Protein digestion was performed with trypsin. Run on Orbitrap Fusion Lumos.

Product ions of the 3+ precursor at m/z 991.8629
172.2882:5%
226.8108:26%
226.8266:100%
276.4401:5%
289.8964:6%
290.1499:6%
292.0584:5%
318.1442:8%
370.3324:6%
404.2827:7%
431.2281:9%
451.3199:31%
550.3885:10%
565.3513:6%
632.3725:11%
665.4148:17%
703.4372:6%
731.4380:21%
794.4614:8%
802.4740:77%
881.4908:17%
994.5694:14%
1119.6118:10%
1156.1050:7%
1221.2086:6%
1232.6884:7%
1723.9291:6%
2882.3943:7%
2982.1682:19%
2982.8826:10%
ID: [+304.2071]-VNNVAPGYIATEMTDVLSEDVK[+304.2071], probability 0.95
Modified residues: a TMTpro tag on the N-terminus and a TMTpro tag on K22 | Elemental formula: C118[13C]14H215N27[15N]4O43S | Backbone bonds with an ion: 12 of 21 | Protein match: 3-oxoacyl-[acyl-carrier-protein] reductase (B9G79_09045, A0A1Z3N8A1) | Position in protein: 181-202 | Protein's organism: Bdellovibrio bacteriovorus | Neutral mass: 2972.567 Da | Order not shown by the fragments: P6-Y8, A10-V16
Ion assignments: 451.3199 y1; 550.3885 y2; 665.4148 y3; 794.4614 y4; 881.4908 y5; 994.5694 y6; 404.2827 b1; 632.3725 b3; 731.4380 b4; 802.4740 b5; 1119.6118 b8; 1232.6884 b9; 703.4372 a4; 318.1442 int. PGY; 431.2281 int. PGYI